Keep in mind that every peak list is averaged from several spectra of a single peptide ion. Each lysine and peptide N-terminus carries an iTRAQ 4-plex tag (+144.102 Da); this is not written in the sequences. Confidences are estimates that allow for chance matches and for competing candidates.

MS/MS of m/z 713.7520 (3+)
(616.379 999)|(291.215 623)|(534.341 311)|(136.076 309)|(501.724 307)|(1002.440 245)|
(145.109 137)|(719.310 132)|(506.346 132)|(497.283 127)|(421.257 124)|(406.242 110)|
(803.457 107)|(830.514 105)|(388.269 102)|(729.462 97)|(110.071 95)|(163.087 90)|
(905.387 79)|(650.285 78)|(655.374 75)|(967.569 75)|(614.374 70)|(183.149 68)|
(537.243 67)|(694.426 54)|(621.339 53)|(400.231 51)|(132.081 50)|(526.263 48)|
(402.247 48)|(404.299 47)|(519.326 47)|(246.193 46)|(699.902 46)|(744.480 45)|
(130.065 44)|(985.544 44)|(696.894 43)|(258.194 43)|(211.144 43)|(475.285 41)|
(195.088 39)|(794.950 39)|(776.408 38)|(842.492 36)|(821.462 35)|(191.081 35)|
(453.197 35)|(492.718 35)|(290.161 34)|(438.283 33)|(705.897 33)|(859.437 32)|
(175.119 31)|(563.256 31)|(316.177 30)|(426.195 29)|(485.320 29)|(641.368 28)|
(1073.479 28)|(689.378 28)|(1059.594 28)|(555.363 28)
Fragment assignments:
291.22  y1 +K
406.24  y2 +D
519.33  y3 +I
616.38  y4 +P
729.46  y5 +I
830.51  y6 +T
967.57  y7 +H
641.37  y10^2 +NSI
803.46  y13^2 +PIN
258.19  b1 +I
421.26  b2 +Y
534.34  b3 +I
744.48  b5 +PI
1059.59  b8 +NNS
655.37  b10^2 +IH
705.90  b11^2 +T
475.29  y7-18^2
689.38  y11-18^2
794.95  y13-17^2
696.89  b11-18^2
506.35  a3
183.15  internal IP-28
211.14  internal IP
526.26  internal PINNS
110.07  imm H
136.08  imm Y
145.11  intact tag
Top candidate: IYIPINNSIHTIPIDK
Probability correct: 0.99
Modifications: only the fixed ones
Chemical formula: C94[13C]6H163N23[15N]2O26
Order taken from the database: P4-I5, N7-S8

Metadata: Organism of origin: Plasmodium falciparum. For these spectra the fragmentation method was HCD.